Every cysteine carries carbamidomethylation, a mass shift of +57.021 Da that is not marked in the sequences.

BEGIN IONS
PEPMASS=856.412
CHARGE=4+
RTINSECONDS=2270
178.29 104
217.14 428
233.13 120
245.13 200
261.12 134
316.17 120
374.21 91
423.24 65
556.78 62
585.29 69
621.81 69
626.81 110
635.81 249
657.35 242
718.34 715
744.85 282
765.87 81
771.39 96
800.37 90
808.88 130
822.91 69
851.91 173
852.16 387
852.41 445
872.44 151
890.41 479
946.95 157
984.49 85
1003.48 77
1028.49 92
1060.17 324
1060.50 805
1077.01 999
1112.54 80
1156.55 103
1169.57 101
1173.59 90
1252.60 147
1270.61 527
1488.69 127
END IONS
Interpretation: MLAMVLHGMQGTPYIYQGEEIGMTNPHFTR - high, 99%
Modifications: none
Chemical formula: C151H232N40O43S4
Theoretical neutral mass: 3421.6080 Da
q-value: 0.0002
Protein: Trehalose-6-phosphate hydrolase (treC, P28904)
Precursor neutral mass: 3421.619 Da
Residues whose order the peaks leave open: M1-L2, M4-M9, G18-E20, P26-H27, F28-R30
Peak assignments: y3 423.24, y5 657.35, y6 771.39, y7 872.44, y8 1003.48, y9 1060.50, y10 1173.59, y13 1488.69, y13²⁺ 744.85, y14²⁺ 808.88, y15²⁺ 890.41, y16²⁺ 946.95, y17²⁺ 1028.49, y18²⁺ 1077.01, y18³⁺ 718.34, y28³⁺ 1060.17, b2 245.13, b3 316.17, b9 984.49, b10 1112.54, b10²⁺ 556.78, b11 1169.57, b11²⁺ 585.29, b12 1270.61, b12²⁺ 635.81, b14²⁺ 765.87, y14-NH3²⁺ 800.37, b12-H2O 1252.60, b12-H2O²⁺ 626.81, a2 217.14, precursor-H2O⁴⁺ 851.91, precursor-NH3⁴⁺ 852.16, int. PY-CO 233.13, int. PY 261.12, int. PYI 374.21, precursor-NH3⁴⁺+i 852.41

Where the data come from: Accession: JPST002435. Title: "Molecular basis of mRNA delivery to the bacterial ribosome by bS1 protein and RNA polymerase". Biological source: Escherichia coli. Sample details: fraction: peptide SEC fraction 6. Protease for the digest: trypsin. The measurements used Orbitrap Fusion Lumos as the mass spectrometer and HCD for fragmentation.